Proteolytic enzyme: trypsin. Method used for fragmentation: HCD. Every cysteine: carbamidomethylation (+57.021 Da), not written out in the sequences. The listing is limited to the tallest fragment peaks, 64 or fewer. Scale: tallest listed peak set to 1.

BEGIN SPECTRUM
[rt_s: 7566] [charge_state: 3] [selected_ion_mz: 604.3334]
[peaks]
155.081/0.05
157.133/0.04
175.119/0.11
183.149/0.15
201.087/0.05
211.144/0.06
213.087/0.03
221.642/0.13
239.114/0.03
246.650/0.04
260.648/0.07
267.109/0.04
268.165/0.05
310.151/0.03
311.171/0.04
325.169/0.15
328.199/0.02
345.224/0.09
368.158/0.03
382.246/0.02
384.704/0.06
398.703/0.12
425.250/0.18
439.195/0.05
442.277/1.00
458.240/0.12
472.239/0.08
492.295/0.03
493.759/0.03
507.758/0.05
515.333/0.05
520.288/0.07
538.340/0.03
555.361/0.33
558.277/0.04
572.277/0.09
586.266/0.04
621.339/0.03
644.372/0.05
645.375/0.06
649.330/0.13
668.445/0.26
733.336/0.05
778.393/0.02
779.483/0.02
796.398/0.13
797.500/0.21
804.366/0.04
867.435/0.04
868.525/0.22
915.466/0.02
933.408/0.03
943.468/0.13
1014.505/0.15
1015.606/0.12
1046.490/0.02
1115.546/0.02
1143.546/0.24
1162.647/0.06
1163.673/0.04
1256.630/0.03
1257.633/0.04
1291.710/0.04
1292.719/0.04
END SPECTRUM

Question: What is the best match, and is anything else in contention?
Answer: PLATHEFFAEILPGIR (very high, 99%)

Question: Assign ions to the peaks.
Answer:
int(PG): 155.081
y1: 175.119
a2: 183.149
int(AE): 201.087
b2: 211.144
y4^2: 221.642
int(TH): 239.114
b5^2: 260.648
int(HE): 267.109
int(LPG): 268.165
int(ATH): 310.151
b6^2: 325.169
y3-NH3: 328.199
y3: 345.224
int(THE): 368.158
b7^2: 398.703
y4-NH3: 425.250
int(ATHE): 439.195
y4: 442.277
b8^2: 472.239
a5: 492.295
b9^2: 507.758
b5: 520.288
y5-NH3: 538.340
y5: 555.361
b10^2: 572.277
a6: 621.339
b6: 649.330
y6: 668.445
b7-H2O: 778.393
y7-H2O: 779.483
b7: 796.398
y8: 868.525
b8: 943.468
b9: 1014.505
a10: 1115.546
b10: 1143.546
b11: 1256.630
b11 M+1: 1257.633
y11: 1291.710
y11 M+1: 1292.719

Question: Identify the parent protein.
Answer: Putative integral membrane protein containing HD domain (Bd2421, Q6MKH2, Bdellovibrio bacteriovorus), residues 104 to 119.

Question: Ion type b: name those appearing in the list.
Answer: b2, b5, b6, b7, b8, b9, b10 and b11.

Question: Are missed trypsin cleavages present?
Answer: No missed cleavages.